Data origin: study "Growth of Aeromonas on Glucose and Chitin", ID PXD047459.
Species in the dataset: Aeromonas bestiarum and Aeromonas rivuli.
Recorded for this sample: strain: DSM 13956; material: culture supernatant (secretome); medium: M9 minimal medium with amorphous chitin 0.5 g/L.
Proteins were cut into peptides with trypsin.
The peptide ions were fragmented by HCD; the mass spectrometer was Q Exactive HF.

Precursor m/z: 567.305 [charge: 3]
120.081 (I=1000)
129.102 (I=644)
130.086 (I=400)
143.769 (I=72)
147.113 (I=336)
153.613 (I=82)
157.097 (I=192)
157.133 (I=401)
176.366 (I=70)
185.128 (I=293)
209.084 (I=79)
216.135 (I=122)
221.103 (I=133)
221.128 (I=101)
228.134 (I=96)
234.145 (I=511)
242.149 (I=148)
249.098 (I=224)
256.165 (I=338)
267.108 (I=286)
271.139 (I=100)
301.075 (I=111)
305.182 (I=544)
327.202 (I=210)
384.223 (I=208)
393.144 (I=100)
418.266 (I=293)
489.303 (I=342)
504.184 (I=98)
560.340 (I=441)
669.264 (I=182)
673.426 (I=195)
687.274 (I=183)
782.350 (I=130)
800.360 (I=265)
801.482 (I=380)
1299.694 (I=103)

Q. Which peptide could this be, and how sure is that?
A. EHEGSFLVGALAAIASK (very strong)

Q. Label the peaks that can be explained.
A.
  120.081 Imm-F
  129.102 y1-18
  130.086 y1-17
  147.113 y1
  157.097 int. VG
  157.133 int. AL-28
  185.128 int. AL
  216.135 y2-18
  228.134 int. VGA
  234.145 y2
  242.149 int. GAL
  249.098 b2-18
  256.165 int. ALA
  267.108 b2
  305.182 y3
  327.202 int. ALAA
  418.266 y4
  489.303 y5
  560.340 y6
  669.264 b6-18
  673.426 y7
  687.274 b6
  782.350 b7-18
  800.360 b7
  801.482 y9